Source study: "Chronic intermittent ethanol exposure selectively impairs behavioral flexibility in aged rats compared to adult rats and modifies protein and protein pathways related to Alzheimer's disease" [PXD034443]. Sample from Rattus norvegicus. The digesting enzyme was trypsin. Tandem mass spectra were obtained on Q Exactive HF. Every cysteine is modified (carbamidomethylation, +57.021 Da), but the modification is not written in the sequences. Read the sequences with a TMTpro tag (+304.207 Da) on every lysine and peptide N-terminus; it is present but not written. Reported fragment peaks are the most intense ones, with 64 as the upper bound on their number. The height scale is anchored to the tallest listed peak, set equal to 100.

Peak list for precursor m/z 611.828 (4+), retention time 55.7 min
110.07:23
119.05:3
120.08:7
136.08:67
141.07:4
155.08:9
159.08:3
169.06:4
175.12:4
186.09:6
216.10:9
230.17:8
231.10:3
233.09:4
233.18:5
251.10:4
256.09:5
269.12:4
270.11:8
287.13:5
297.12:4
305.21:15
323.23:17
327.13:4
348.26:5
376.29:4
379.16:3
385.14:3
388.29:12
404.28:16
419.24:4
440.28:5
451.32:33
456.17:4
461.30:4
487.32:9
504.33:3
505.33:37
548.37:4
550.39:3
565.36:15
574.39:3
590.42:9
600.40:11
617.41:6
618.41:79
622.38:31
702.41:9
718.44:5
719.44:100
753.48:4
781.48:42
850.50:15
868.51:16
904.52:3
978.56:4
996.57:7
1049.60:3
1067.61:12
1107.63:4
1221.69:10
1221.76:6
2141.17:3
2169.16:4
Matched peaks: 136.08 is immonium Y, 141.07 is internal GT-H2O, 155.08 is internal PG, 159.08 is internal GT, 186.09 is internal GQ, 216.10 is internal SQ, 231.10 is internal TE, 269.12 is internal PGN, 287.13 is internal SQA, 305.21 is whole tag, 376.29 is a1, 379.16 is internal YSQ, 404.28 is b1, 451.32 is y1, 487.32 is b2-H2O, 505.33 is b2, 565.36 is y2, 590.42 is a3, 600.40 is b3-H2O, 618.41 is b3, 622.38 is y3, 702.41 is y4-NH3, 719.44 is y4, 753.48 is a4, 781.48 is b4, 850.50 is b5-H2O, 868.51 is b5, 904.52 is y6, 978.56 is b6-H2O, 996.57 is b6, 1049.60 is b7-H2O, 1067.61 is b7
ID: VTIYSQAADGTEGQPGNK (prob. 99%)
PTMs: only the fixed ones
Theoretical neutral mass: 2443.2840 Da
Bonds covered: 12 of 17
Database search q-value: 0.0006
Observed mass: 2443.283 Da